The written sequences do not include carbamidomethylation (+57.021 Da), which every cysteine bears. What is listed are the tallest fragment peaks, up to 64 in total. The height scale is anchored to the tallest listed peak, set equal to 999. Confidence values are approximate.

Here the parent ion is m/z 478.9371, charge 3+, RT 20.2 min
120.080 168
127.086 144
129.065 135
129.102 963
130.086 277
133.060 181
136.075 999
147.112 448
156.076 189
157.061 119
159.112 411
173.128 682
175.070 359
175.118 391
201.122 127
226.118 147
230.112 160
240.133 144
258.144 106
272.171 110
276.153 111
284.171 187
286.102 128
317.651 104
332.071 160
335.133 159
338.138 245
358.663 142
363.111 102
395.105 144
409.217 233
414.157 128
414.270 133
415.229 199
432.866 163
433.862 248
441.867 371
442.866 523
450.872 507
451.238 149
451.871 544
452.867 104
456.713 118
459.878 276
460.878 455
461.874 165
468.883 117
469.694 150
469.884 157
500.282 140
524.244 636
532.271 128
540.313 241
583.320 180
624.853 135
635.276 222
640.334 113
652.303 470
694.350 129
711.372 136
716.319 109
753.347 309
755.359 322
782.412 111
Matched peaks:
147.112: y1 +K
284.171: y2 +H
583.320: y5 +AEV
711.372: y6 +Q
782.412: y7 +A
624.853: y11^2
540.313: b5
129.102: y1-H2O
130.086: y1-NH3
694.350: y6-NH3
159.112: a2
Rank 1: SVKPQLAQAEVHK [0.90]
PTMs: none; Formula: C63H107N19O19; Monoisotopic mass: 1433.7991 Da; Error: -6.7 ppm; Matched intensity: 20%; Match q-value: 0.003; Organism: Mus musculus; Neutral mass: 1433.789 Da; Order not shown by the fragments: S1-V2, K3-Q5, A9-V11

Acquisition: Sample: Mus musculus. Sample conditions: strain: C57BL/6J; material: quadriceps muscle; extract: multiplexed kinase inhibitor bead enrichment. For digestion, trypsin was used. Tandem mass spectra were obtained on Q Exactive HF by means of HCD fragmentation.